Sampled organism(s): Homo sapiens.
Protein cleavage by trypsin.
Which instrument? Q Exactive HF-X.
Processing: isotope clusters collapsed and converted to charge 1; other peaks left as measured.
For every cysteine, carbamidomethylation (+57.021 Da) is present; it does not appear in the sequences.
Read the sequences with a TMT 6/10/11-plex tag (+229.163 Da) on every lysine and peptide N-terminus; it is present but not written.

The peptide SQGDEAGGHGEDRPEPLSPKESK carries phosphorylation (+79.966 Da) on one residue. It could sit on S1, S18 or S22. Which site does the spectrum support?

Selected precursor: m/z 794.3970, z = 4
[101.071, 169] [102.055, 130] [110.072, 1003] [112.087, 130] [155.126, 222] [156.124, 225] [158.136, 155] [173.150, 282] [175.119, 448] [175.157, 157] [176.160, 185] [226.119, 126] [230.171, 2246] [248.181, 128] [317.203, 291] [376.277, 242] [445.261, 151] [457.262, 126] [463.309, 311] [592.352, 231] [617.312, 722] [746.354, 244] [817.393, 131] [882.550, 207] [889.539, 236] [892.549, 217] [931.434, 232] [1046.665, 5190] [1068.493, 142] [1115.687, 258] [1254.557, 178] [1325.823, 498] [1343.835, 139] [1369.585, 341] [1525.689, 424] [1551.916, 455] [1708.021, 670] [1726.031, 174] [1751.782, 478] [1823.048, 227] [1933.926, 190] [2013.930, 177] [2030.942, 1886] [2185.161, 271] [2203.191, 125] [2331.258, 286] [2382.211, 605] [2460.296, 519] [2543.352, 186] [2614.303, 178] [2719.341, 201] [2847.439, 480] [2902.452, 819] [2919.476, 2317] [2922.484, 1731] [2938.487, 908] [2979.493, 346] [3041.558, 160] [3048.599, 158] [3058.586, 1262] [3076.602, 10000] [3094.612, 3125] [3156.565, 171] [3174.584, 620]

S18 is the modified position, so the peptide reads SQGDEAGGHGEDRPEPLS(ph)PKESK. Modification at S18 explains y2 at 463.309, y3 at 592.352 and y5 at 1046.665; modification at S22 does not. The fragment evidence, b4 at 617.312, b13 at 1525.689 and b15 at 1751.782, agrees with S18 but not with S1.

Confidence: very high, 99%
Identified fragments: {"imm. Q": 101.071, "imm. E": 102.055, "imm. H": 110.072, "imm. R-NH3": 112.087, "intact tag": 230.171, "b1": 317.203, "y1": 376.277, "b2": 445.261, "y2": 463.309, "y3": 592.352, "b4": 617.312, "b5": 746.354, "b6": 817.393, "b8": 931.434, "y5": 1046.665, "b9": 1068.493, "y6-H3PO4": 1115.687, "b11": 1254.557, "y8-H3PO4": 1325.823, "b12": 1369.585, "b13": 1525.689, "y10-H3PO4": 1551.916, "y11-H3PO4": 1708.021, "b15": 1751.782, "y12-H3PO4": 1823.048, "b18-H3PO4": 2030.942, "y16-H3PO4": 2203.191, "y18-H3PO4": 2331.258, "y19-H3PO4": 2460.296, "b21-H3PO4": 2614.303, "parent": 3174.584}